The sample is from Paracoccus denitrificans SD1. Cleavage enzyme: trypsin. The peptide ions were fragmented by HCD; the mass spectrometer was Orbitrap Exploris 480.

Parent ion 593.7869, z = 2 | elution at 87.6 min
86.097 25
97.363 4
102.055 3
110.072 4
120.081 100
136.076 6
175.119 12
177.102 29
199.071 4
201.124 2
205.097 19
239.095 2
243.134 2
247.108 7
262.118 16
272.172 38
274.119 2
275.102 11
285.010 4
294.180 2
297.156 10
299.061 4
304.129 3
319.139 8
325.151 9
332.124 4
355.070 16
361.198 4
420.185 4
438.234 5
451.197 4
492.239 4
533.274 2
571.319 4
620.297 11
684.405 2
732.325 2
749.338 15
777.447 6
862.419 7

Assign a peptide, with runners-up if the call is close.
(pyro)-QNVLEQMWR, secure

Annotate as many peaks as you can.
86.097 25 imm L/I
97.363 4 unassigned
102.055 3 imm E
110.072 4 unassigned
120.081 100 unassigned
136.076 6 unassigned
175.119 12 y1
177.102 29 unassigned
199.071 4 unassigned
201.124 2 unassigned
205.097 19 unassigned
239.095 2 unassigned
243.134 2 unassigned
247.108 7 unassigned
262.118 16 unassigned
272.172 38 unassigned
274.119 2 unassigned
275.102 11 unassigned
285.010 4 unassigned
294.180 2 unassigned
297.156 10 a3
299.061 4 unassigned
304.129 3 unassigned
319.139 8 unassigned
325.151 9 b3
332.124 4 unassigned
355.070 16 unassigned
361.198 4 y2
420.185 4 unassigned
438.234 5 b4
451.197 4 unassigned
492.239 4 y3
533.274 2 unassigned
571.319 4 unassigned
620.297 11 y4
684.405 2 unassigned
732.325 2 unassigned
749.338 15 y5
777.447 6 unassigned
862.419 7 y6

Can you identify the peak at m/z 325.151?
That peak, m/z 325.151, is b3: the first 3 residues (QNV), charge 1+.